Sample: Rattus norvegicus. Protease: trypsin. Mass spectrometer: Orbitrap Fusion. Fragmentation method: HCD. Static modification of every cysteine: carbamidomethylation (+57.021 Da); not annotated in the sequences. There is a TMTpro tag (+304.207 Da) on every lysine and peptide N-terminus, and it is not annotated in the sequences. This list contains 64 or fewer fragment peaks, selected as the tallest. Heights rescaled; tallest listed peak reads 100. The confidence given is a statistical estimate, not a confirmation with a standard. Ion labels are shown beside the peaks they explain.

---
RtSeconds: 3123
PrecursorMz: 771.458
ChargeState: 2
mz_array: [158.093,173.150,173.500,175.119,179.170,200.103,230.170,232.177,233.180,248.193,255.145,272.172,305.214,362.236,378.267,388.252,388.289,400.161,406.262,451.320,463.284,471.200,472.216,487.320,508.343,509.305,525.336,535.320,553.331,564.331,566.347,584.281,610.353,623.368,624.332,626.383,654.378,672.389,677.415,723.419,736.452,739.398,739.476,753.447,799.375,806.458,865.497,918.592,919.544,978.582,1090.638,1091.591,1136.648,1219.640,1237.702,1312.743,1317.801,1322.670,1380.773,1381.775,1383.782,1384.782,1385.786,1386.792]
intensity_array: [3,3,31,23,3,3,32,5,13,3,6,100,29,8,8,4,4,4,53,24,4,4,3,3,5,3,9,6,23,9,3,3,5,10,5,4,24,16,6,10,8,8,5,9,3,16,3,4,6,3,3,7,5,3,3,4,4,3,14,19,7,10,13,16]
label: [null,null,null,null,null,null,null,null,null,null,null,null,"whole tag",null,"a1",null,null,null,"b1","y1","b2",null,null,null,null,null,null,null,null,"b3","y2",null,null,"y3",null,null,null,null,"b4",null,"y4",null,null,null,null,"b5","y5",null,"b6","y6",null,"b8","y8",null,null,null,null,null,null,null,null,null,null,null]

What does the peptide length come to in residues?
A total of 9 residues.

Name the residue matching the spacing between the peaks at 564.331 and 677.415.
Taking the difference yields 113.084, in agreement with leucine or isoleucine (L/I), residue mass 113.084.

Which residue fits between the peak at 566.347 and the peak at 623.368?
The two peaks differ by 57.021; this matches glycine (G), residue mass 57.021.

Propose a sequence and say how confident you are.
TGTLELGDK
Assignment confidence: 99%

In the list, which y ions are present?
y1, y2, y3, y4, y5, y6 and y8.

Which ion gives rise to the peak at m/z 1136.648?
The ion y8 accounts for m/z 1136.648: the last 8 residues (GTLELGDK), charge 1+.

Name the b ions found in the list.
b1, b2, b3, b4, b5, b6 and b8.